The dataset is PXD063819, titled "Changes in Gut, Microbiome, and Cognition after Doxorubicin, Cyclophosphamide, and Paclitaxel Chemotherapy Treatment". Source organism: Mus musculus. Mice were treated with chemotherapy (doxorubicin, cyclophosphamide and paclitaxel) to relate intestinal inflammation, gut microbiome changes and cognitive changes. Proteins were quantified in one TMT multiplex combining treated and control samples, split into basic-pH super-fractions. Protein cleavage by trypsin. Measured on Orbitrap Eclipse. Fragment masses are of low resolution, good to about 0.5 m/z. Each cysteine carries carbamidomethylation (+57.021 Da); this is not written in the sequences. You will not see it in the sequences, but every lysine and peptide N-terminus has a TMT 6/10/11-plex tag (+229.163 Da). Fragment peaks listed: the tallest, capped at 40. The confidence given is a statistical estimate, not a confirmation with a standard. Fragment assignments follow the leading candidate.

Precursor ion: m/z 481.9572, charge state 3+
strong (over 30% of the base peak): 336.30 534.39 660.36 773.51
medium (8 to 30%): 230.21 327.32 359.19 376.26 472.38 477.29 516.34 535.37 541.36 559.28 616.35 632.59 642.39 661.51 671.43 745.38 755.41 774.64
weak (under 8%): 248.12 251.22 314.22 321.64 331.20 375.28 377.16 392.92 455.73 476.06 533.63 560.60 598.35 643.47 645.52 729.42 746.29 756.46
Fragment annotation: b4-H2O++ = 321.64; y4-H2O++ = 327.32; y4++ = 336.30; b1 = 359.19; y1 = 376.26; y1 iso1 = 377.16; y5++ = 392.92; b6++ = 455.73; b2 = 472.38; y2 = 477.29; y3-H2O = 516.34; y3 = 534.39; y3 iso1 = 535.37; b3-H2O = 541.36; b3 = 559.28; b4-H2O = 642.39; b4-H2O iso1 = 643.47; b4 = 660.36; b4 iso1 = 661.51; y4 = 671.43; b5-H2O = 755.41; b5-H2O iso1 = 756.46; b5 = 773.51; b5 iso1 = 774.64
Top candidate: ELSTLHGTK - high, 99%
PTMs: only the fixed ones | Molecular formula: C58[13C]8H112N14[15N]2O19 | Error: -0.1 ppm | Intensity explained: 83% | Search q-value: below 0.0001 | Species: Mus musculus | Observed mass: 1442.850 Da